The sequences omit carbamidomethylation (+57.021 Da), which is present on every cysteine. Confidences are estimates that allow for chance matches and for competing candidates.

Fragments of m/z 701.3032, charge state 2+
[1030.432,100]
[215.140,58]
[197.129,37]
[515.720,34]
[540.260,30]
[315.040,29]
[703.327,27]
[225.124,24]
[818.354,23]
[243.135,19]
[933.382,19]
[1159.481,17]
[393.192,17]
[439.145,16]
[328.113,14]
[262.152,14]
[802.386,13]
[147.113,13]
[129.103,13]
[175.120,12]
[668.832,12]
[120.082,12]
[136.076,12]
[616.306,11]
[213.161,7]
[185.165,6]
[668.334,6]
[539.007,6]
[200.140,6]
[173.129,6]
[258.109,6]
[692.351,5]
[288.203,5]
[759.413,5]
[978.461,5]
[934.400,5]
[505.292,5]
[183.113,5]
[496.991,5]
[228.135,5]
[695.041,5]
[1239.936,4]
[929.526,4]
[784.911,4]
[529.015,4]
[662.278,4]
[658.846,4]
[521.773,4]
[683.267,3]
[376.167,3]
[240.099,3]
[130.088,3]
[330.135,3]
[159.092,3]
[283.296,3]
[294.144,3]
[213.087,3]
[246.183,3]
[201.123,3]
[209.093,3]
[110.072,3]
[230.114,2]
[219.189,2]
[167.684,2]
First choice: EIEPDDYFMSR
Est. probability: 99%
PTMs: none
Chemical formula: C61H88N14O22S
Precursor mass error: +0.0 ppm
Share of listed intensity explained: 59%
Protein: Nuclease EXOG, mitochondrial (EXOG, Q9Y2C4)
Organism: Homo sapiens
Precursor neutral mass: 1400.592 Da
Residues the ladder does not order: E1-I2
Annotation: y1 +R (175.12), y2 +S (262.15), y3 +M (393.19), y4 +F (540.26), y5 +Y (703.33), y6 +D (818.35), y7 +D (933.38), y8 +P (1030.43), y8(2+) (515.72), y9 +E (1159.48), b2 +EI (243.14), y3-17 (376.17), b2-18 (225.12), a2 (215.14), internal PD (213.09), internal PDD (328.11), imm(F) (120.08), imm(Y) (136.08)

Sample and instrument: organism=Homo sapiens. Ion dissociation was performed by HCD.